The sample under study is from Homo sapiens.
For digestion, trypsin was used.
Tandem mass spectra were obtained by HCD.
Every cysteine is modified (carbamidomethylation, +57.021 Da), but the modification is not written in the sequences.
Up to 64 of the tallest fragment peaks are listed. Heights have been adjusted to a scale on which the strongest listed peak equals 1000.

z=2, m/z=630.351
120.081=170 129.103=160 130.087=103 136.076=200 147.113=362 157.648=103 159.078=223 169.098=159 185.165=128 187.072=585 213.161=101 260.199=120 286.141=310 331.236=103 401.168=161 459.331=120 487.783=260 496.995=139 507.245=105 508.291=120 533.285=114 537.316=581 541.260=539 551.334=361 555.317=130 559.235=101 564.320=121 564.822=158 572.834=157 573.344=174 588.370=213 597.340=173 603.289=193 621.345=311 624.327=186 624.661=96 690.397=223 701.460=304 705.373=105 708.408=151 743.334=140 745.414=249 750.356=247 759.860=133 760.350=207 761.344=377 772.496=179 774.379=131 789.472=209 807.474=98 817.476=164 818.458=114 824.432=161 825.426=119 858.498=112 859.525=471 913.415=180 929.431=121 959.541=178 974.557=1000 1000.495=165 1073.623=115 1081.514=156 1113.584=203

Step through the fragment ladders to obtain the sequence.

In neutral form, the 2+ precursor at m/z 630.351 has a mass of 1258.687 Da.

Start at 19.018 (water plus a proton) and follow the y series from the C-terminus:
y1 147.113: +128.095 = K
y2 260.199: +113.086 = L/I
y3 331.236: +71.037 = A
y4 459.331: +128.095 = K
y5 588.370: +129.039 = E
y6 701.460: +113.090 = L/I
y7 772.496: +71.036 = A
y8 859.525: +87.029 = S
y9 974.557: +115.032 = D
y10 1073.623: +99.066 = V
From the final y ion to the full peptide (MH+): 186.07 = a gap that could be W, or A + D, or E + G

Beginning at a proton (1.007), read the b ions from the N-terminus:
b ion 187.072: +186.065 = a gap that could be W, or A + D, or E + G
b ion 286.141: +99.069 = V
b ion 401.168: +115.027 = D
b ion 559.235: +158.067 = a gap that could be A + S, or G + T
b ion 1000.495: +441.260 = a gap, left open
b ion 1113.584: +113.089 = L/I
Between the last b ion and the whole peptide (MH+ - H2O): 128.10 = K

Result: <gap 186.065>VDSALEKALK, incomplete where a mass is shown. L is written for L/I.

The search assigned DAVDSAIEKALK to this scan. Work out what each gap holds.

The gap of 186.065 is DA, calculated 186.064.
Its calculated mass is 1258.677 Da, and the precursor gives 1258.687.

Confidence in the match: 99%
Matched peaks:
ion	m/z
y1-H2O	129.103
y1-NH3	130.087
y1	147.113
a2	159.078
b2	187.072
y2	260.199
b3	286.141
y3	331.236
b4	401.168
y4	459.331
y9 2+	487.783
y10 2+	537.316
b6	559.235
y11-NH3 2+	564.320
y11-NH3 2+ M+1	564.822
y11 2+	572.834
y5	588.370
precursor-H2O 2+	621.345
y6	701.460
y7	772.496
y8	859.525
y9	974.557
b10	1000.495
y10	1073.623
b11	1113.584